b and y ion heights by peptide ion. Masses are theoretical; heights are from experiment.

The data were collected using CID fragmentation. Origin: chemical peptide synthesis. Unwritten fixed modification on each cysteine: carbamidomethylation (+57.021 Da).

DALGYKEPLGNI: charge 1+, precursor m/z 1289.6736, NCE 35
mz = 513.303, ab = 11, label = y5
mz = 520.240, ab = 10, label = b5
mz = 642.346, ab = 6, label = y6
mz = 648.335, ab = 7, label = b6
mz = 770.441, ab = 17, label = y7
mz = 777.378, ab = 100, label = b7
mz = 874.430, ab = 3, label = b8
mz = 933.504, ab = 8, label = y8
mz = 987.515, ab = 20, label = b9
mz = 990.525, ab = 21, label = y9
mz = 1044.536, ab = 11, label = b10
mz = 1103.609, ab = 14, label = y10
mz = 1158.579, ab = 23, label = b11
mz = 1174.647, ab = 60, label = y11

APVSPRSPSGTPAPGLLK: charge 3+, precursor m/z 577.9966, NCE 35
mz = 169.097, ab = 3, label = b2
mz = 268.166, ab = 6, label = b3
mz = 348.226, ab = 22, label = y7^2
mz = 355.198, ab = 6, label = b4
mz = 398.750, ab = 2, label = y8^2
mz = 440.238, ab = 2, label = b9^2
mz = 468.749, ab = 2, label = b10^2
mz = 519.303, ab = 31, label = y11^2
mz = 527.355, ab = 10, label = y5
mz = 567.799, ab = 2, label = b12^2
mz = 598.392, ab = 2, label = y6
mz = 603.317, ab = 2, label = b13^2
mz = 640.870, ab = 1, label = y13^2
mz = 680.354, ab = 8, label = b15^2
mz = 689.396, ab = 58, label = y14^2
mz = 695.383, ab = 46, label = b7
mz = 732.912, ab = 96, label = y15^2
mz = 736.896, ab = 1, label = b16^2
mz = 782.446, ab = 100, label = y16^2
mz = 793.438, ab = 2, label = b17^2
mz = 796.493, ab = 1, label = y8
mz = 830.973, ab = 6, label = y17^2
mz = 853.514, ab = 2, label = y9
mz = 936.490, ab = 2, label = b10
mz = 1037.599, ab = 10, label = y11

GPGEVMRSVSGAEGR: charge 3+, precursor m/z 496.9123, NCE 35
mz = 155.081, ab = 5, label = b2
mz = 212.103, ab = 4, label = b3
mz = 216.614, ab = 1, label = y4^2
mz = 232.140, ab = 6, label = y2
mz = 245.124, ab = 1, label = y5^2
mz = 288.640, ab = 9, label = y6^2
mz = 341.146, ab = 13, label = b4
mz = 361.183, ab = 6, label = y3
mz = 364.181, ab = 5, label = b7^2
mz = 381.691, ab = 2, label = y8^2
mz = 407.697, ab = 6, label = b8^2
mz = 432.220, ab = 9, label = y4
mz = 440.214, ab = 11, label = b5
mz = 457.232, ab = 69, label = b9^2
mz = 459.741, ab = 40, label = y9^2
mz = 489.242, ab = 25, label = y5
mz = 525.261, ab = 47, label = y10^2
mz = 529.258, ab = 3, label = b11^2
mz = 564.777, ab = 3, label = b12^2
mz = 571.254, ab = 3, label = b6
mz = 574.796, ab = 75, label = y11^2
mz = 576.274, ab = 100, label = y6
mz = 629.298, ab = 6, label = b13^2
mz = 639.317, ab = 22, label = y12^2
mz = 657.809, ab = 2, label = b14^2
mz = 667.828, ab = 86, label = y13^2
mz = 675.342, ab = 2, label = y7
mz = 716.354, ab = 2, label = y14^2
mz = 727.356, ab = 4, label = b7
mz = 762.374, ab = 3, label = y8
mz = 814.388, ab = 5, label = b8
mz = 913.456, ab = 7, label = b9

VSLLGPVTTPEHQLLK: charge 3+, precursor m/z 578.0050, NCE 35
mz = 187.108, ab = 3, label = b2
mz = 300.192, ab = 5, label = b3
mz = 413.276, ab = 8, label = b4
mz = 470.297, ab = 2, label = b5
mz = 631.859, ab = 12, label = y11^2
mz = 660.370, ab = 100, label = y12^2
mz = 716.912, ab = 27, label = y13^2
mz = 773.454, ab = 34, label = y14^2
mz = 816.970, ab = 24, label = y15^2
mz = 864.494, ab = 2, label = y7

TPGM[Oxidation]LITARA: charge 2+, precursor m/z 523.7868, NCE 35
mz = 199.108, ab = 8, label = b2
mz = 246.156, ab = 10, label = y2
mz = 256.129, ab = 7, label = b3
mz = 317.193, ab = 12, label = y3
mz = 322.708, ab = 1, label = y6^2
mz = 396.226, ab = 4, label = y7^2
mz = 403.165, ab = 21, label = b4
mz = 418.241, ab = 77, label = y4
mz = 424.737, ab = 7, label = y8^2
mz = 473.263, ab = 100, label = y9^2
mz = 479.263, ab = 43, label = b9^2
mz = 516.249, ab = 13, label = b5
mz = 531.325, ab = 65, label = y5
mz = 629.333, ab = 15, label = b6
mz = 644.409, ab = 71, label = y6
mz = 730.380, ab = 4, label = b7
mz = 791.444, ab = 19, label = y7
mz = 801.417, ab = 3, label = b8
mz = 848.466, ab = 45, label = y8
mz = 945.519, ab = 3, label = y9

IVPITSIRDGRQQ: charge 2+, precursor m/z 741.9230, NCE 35
mz = 310.213, ab = 5, label = b3
mz = 431.236, ab = 2, label = y3
mz = 436.738, ab = 2, label = y7^2
mz = 480.254, ab = 2, label = y8^2
mz = 488.258, ab = 69, label = y4
mz = 498.298, ab = 2, label = b9^2
mz = 524.344, ab = 1, label = b5
mz = 526.809, ab = 1, label = b10^2
mz = 530.778, ab = 5, label = y9^2
mz = 603.284, ab = 18, label = y5
mz = 604.859, ab = 28, label = b11^2
mz = 611.376, ab = 4, label = b6
mz = 635.847, ab = 100, label = y11^2
mz = 668.888, ab = 37, label = b12^2
mz = 685.381, ab = 9, label = y12^2
mz = 724.460, ab = 19, label = b7
mz = 872.470, ab = 3, label = y7
mz = 880.561, ab = 12, label = b8
mz = 959.502, ab = 1, label = y8
mz = 995.588, ab = 88, label = b9
mz = 1052.610, ab = 1, label = b10
mz = 1173.633, ab = 5, label = y10
mz = 1208.711, ab = 3, label = b11
mz = 1270.686, ab = 2, label = y11
mz = 1336.770, ab = 5, label = b12

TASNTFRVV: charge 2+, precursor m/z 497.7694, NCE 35
mz = 173.092, ab = 33, label = b2
mz = 217.155, ab = 12, label = y2
mz = 260.124, ab = 6, label = b3
mz = 260.666, ab = 1, label = y4^2
mz = 311.190, ab = 2, label = y5^2
mz = 368.211, ab = 1, label = y6^2
mz = 373.256, ab = 20, label = y3
mz = 374.167, ab = 12, label = b4
mz = 389.696, ab = 17, label = b7^2
mz = 411.727, ab = 28, label = y7^2
mz = 439.230, ab = 72, label = b8^2
mz = 447.246, ab = 9, label = y8^2
mz = 475.215, ab = 39, label = b5
mz = 520.324, ab = 48, label = y4
mz = 621.372, ab = 26, label = y5
mz = 622.283, ab = 12, label = b6
mz = 735.415, ab = 21, label = y6
mz = 778.384, ab = 29, label = b7
mz = 822.447, ab = 100, label = y7
mz = 877.453, ab = 16, label = b8
mz = 893.484, ab = 1, label = y8

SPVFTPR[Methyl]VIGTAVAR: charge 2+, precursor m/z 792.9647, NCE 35
mz = 246.156, ab = 3, label = y2
mz = 284.160, ab = 27, label = b3
mz = 344.211, ab = 21, label = y7^2
mz = 345.224, ab = 14, label = y3
mz = 393.745, ab = 4, label = y8^2
mz = 400.227, ab = 12, label = b7^2
mz = 416.262, ab = 10, label = y4
mz = 431.229, ab = 35, label = b4
mz = 449.761, ab = 6, label = b8^2
mz = 478.804, ab = 11, label = y9^2
mz = 506.303, ab = 3, label = b9^2
mz = 517.309, ab = 11, label = y5
mz = 527.330, ab = 45, label = y10^2
mz = 532.277, ab = 28, label = b5
mz = 534.814, ab = 9, label = b10^2
mz = 574.331, ab = 38, label = y6
mz = 577.854, ab = 39, label = y11^2
mz = 585.338, ab = 14, label = b11^2
mz = 620.856, ab = 19, label = b12^2
mz = 629.329, ab = 8, label = b6
mz = 651.388, ab = 17, label = y12^2
mz = 670.390, ab = 34, label = b13^2
mz = 687.415, ab = 64, label = y7
mz = 700.922, ab = 28, label = y13^2
mz = 705.909, ab = 13, label = b14^2
mz = 749.449, ab = 32, label = y14^2
mz = 786.483, ab = 71, label = y8
mz = 799.446, ab = 5, label = b7
mz = 898.515, ab = 14, label = b8
mz = 956.600, ab = 4, label = y9
mz = 1011.599, ab = 20, label = b9
mz = 1053.653, ab = 10, label = y10
mz = 1068.620, ab = 13, label = b10
mz = 1154.700, ab = 5, label = y11
mz = 1169.668, ab = 15, label = b11
mz = 1240.705, ab = 36, label = b12
mz = 1301.769, ab = 1, label = y12
mz = 1339.773, ab = 34, label = b13
mz = 1410.810, ab = 100, label = b14

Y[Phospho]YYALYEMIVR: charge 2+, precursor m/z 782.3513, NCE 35
mz = 274.187, ab = 10, label = y2
mz = 387.271, ab = 9, label = y3
mz = 407.100, ab = 26, label = b2
mz = 462.255, ab = 2, label = y7^2
mz = 518.312, ab = 20, label = y4
mz = 570.164, ab = 25, label = b3
mz = 579.305, ab = 1, label = y9^2
mz = 641.201, ab = 32, label = b4
mz = 647.354, ab = 67, label = y5
mz = 660.836, ab = 8, label = y10^2
mz = 754.285, ab = 86, label = b5
mz = 810.418, ab = 100, label = y6
mz = 917.348, ab = 23, label = b6
mz = 923.502, ab = 38, label = y7
mz = 994.539, ab = 27, label = y8
mz = 1046.391, ab = 11, label = b7
mz = 1157.602, ab = 39, label = y9
mz = 1177.431, ab = 7, label = b8
mz = 1290.515, ab = 10, label = b9
mz = 1320.666, ab = 5, label = y10
mz = 1389.584, ab = 9, label = b10

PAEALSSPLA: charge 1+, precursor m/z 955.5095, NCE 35
mz = 298.140, ab = 16, label = b3
mz = 300.192, ab = 8, label = y3
mz = 369.177, ab = 38, label = b4
mz = 387.224, ab = 10, label = y4
mz = 482.261, ab = 56, label = b5
mz = 569.293, ab = 40, label = b6
mz = 587.340, ab = 10, label = y6
mz = 656.325, ab = 100, label = b7
mz = 658.377, ab = 14, label = y7
mz = 753.378, ab = 11, label = b8
mz = 787.420, ab = 6, label = y8
mz = 866.462, ab = 55, label = b9

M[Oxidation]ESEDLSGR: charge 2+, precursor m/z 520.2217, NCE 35
mz = 175.119, ab = 7, label = y1
mz = 232.140, ab = 21, label = y2
mz = 274.145, ab = 3, label = y5^2
mz = 277.085, ab = 40, label = b2
mz = 319.172, ab = 56, label = y3
mz = 338.667, ab = 5, label = y6^2
mz = 364.117, ab = 16, label = b3
mz = 382.183, ab = 3, label = y7^2
mz = 432.257, ab = 34, label = y4
mz = 446.704, ab = 3, label = y8^2
mz = 493.160, ab = 22, label = b4
mz = 547.283, ab = 33, label = y5
mz = 608.187, ab = 18, label = b5
mz = 676.326, ab = 32, label = y6
mz = 721.271, ab = 9, label = b6
mz = 763.358, ab = 100, label = y7
mz = 808.303, ab = 1, label = b7
mz = 892.401, ab = 12, label = y8